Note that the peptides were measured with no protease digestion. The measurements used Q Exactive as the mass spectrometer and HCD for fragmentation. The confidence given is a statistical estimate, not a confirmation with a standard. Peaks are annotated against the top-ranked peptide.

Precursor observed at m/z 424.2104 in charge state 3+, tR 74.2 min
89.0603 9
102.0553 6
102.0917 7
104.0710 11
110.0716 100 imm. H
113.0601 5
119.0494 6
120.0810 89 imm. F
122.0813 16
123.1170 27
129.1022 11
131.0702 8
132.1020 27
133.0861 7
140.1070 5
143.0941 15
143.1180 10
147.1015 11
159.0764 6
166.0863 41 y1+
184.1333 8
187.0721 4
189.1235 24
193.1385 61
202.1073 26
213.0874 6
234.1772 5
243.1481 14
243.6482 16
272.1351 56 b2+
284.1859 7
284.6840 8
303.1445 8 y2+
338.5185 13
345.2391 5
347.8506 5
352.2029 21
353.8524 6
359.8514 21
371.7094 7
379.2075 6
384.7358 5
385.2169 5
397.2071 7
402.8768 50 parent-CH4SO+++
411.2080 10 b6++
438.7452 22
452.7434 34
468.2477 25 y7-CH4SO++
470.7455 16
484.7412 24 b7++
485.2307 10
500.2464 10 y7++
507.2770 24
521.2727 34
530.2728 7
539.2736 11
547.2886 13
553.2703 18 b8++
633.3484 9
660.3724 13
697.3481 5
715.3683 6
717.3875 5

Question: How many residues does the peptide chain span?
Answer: Its length is 9 residues.

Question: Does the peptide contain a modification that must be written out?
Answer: Yes, report oxidation on M5.

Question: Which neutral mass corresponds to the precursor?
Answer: The m/z less the proton mass (1.00728), all multiplied by 3, is 1269.609 Da.

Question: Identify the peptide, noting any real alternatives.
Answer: RDVRM(ox)FFHF - near certain

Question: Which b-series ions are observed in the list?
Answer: b2, b6, b7 and b8.

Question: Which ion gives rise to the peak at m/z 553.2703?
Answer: m/z: 553.2703 | Ion: b8++ | Description: the first 8 residues (RDVRMFFH), charge 2+

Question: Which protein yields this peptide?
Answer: Cold shock domain-containing protein E1 (CSDE1, O75534), residues 368 to 376.

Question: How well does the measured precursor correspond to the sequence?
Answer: Calc. m/z 424.2098, error +1.3 ppm.